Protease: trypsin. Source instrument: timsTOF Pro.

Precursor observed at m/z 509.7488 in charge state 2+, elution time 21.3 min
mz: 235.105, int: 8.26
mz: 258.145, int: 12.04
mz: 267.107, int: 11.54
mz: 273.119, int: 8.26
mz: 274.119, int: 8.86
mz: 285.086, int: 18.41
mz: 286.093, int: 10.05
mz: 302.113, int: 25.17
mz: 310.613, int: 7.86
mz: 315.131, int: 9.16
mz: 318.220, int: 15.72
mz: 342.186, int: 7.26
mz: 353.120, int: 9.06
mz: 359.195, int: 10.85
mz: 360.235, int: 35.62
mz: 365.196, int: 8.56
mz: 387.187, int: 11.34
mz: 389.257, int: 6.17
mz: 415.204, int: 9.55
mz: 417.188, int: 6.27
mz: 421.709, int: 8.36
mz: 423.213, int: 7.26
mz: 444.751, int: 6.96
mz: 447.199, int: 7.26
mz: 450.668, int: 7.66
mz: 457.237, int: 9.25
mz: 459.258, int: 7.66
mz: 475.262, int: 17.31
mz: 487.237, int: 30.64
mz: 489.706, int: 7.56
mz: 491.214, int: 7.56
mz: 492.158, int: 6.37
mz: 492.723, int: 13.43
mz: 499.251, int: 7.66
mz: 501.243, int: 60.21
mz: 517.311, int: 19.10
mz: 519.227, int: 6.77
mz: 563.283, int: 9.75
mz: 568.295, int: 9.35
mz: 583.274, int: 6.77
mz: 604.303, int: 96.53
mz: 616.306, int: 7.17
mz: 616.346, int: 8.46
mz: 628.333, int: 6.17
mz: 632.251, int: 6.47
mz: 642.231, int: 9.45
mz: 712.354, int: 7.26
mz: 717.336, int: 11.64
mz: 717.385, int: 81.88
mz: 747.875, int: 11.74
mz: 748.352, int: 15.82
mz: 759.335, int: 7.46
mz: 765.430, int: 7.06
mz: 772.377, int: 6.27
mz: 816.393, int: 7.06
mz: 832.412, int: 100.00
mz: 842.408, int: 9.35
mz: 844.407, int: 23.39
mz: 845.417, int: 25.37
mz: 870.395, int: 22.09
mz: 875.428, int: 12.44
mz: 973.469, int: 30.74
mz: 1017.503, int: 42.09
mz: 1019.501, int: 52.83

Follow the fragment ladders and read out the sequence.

The precursor is at m/z 509.7488, its charge is 2+, and its neutral mass is 1017.483 Da.

y series, C-terminal residue first, counted from water plus a proton (19.018):
y? 360.235: +341.217 = a stretch that the mass alone does not identify
y? 475.262: +115.027 = D
y? 604.303: +129.041 = E
y? 717.385: +113.082 = L/I
y? 832.412: +115.027 = D
How far from the last y ion to MH+? 186.08 = W

What the steps support is WDLED[341.217 Da]; they leave the rest open. Read L as L or I.

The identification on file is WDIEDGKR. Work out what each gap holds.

The gap of 341.217 is GKR, calculated 341.218.
Calculated mass 1017.488 Da; observed 1017.483 Da.

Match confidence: 99%
Peaks accounted for: {"360.235": "y3", "475.262": "y4", "604.303": "y5", "717.385": "y6", "359.195": "y6(2+)", "832.412": "y7", "302.113": "b2", "274.119": "a2", "501.243": "precursor-NH3(2+)"}